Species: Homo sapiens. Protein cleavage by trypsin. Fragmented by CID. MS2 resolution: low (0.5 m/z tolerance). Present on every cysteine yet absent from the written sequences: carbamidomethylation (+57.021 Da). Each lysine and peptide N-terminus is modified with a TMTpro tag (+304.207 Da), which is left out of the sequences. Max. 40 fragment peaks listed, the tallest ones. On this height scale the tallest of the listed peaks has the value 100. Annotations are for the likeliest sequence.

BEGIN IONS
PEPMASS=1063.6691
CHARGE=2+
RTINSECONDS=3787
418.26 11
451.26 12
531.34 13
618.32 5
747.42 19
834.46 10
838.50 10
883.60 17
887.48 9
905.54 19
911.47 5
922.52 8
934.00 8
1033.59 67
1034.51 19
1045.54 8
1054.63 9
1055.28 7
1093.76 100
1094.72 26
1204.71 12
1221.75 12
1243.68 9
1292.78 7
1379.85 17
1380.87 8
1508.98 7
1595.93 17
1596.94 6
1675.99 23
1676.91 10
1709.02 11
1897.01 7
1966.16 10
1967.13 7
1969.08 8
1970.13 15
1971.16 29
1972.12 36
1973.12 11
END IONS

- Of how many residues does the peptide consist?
  11 amino acid residues.

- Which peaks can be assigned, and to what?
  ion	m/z
b1	418.26
y1	451.26
b2	531.34
b3	618.32
b4	747.42
b5	834.46
b10++	838.50
y2	883.60
b6-H2O	887.48
b6	905.54
b7	1033.59
b7 isotope	1034.51
precursor-H2O++	1054.63
y4	1093.76
y4 isotope	1094.72
y5-NH3	1204.71
y5	1221.75
b9	1243.68
y6	1292.78
y7	1379.85
y7 isotope	1380.87
y8	1508.98
y9	1595.93
y9 isotope	1596.94
b10	1675.99
b10 isotope	1676.91
y10	1709.02

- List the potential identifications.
  1. LLSESAQPLKK (prob. 0.99)

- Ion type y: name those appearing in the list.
  y1, y2, y4, y5, y6, y7, y8, y9 and y10.

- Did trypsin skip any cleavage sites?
  The sequence shows 1: after K10.

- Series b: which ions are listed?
  b1, b2, b3, b4, b5, b6, b7, b9 and b10.